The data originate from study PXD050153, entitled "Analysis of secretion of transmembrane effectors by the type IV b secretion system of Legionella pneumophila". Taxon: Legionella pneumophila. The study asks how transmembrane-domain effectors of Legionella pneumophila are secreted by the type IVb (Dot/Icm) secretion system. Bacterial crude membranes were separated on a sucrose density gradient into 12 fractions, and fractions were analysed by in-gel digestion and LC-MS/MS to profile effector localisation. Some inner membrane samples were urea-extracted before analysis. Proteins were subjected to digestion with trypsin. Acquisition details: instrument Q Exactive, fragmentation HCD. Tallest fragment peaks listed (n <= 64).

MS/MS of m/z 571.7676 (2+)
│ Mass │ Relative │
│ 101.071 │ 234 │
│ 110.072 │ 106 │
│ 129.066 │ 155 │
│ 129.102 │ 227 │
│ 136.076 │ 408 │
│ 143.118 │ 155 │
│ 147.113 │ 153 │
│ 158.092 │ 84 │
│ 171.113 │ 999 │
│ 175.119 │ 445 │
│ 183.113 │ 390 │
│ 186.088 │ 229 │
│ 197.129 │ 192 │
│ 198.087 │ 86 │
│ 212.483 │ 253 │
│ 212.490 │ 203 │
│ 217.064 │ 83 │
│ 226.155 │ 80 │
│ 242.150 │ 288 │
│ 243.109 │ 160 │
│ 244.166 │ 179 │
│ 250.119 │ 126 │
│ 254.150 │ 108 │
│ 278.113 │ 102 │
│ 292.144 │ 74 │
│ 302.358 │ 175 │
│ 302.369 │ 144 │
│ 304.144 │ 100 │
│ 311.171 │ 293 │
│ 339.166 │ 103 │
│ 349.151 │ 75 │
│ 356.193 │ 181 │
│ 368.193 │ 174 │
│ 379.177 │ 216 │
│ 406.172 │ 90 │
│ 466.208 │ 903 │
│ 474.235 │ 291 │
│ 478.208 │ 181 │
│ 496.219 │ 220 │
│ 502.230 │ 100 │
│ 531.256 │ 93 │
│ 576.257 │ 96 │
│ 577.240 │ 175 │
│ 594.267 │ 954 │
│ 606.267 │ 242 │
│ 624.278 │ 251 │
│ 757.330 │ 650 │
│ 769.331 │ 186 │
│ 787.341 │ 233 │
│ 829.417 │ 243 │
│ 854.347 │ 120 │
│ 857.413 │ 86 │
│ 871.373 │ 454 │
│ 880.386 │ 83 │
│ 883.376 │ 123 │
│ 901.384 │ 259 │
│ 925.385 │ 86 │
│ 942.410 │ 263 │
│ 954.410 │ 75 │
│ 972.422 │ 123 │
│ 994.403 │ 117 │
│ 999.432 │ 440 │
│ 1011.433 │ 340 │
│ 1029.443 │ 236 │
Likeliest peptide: LGANYQSSM[+15.9949]R (0.99)
Modifications: oxidation on M9 | Elemental formula: C46H75N15O17S | Monoisotopic mass: 1141.5186 Da | Error: +1.8 ppm
Annotated peaks: y1 = 175.119 | y4 = 496.219 | y5 = 624.278 | y6 = 787.341 | y7 = 901.384 | y8 = 972.422 | y9 = 1029.443 | b2 = 171.113 | b3 = 242.150 | b4 = 356.193 | y1-NH3 = 158.092 | y2-H2O = 304.144 | y4-H2O = 478.208 | y5-H2O = 606.267 | y6-H2O = 769.331 | y7-H2O = 883.376 | y8-H2O = 954.410 | y9-H2O = 1011.433 | b4-NH3 = 339.166 | b5-NH3 = 502.230 | a2 = 143.118 | internal-GAN = 243.109 | internal-ANY = 349.151 | internal-NYQ = 406.172 | imm Q = 101.071 | imm Y = 136.076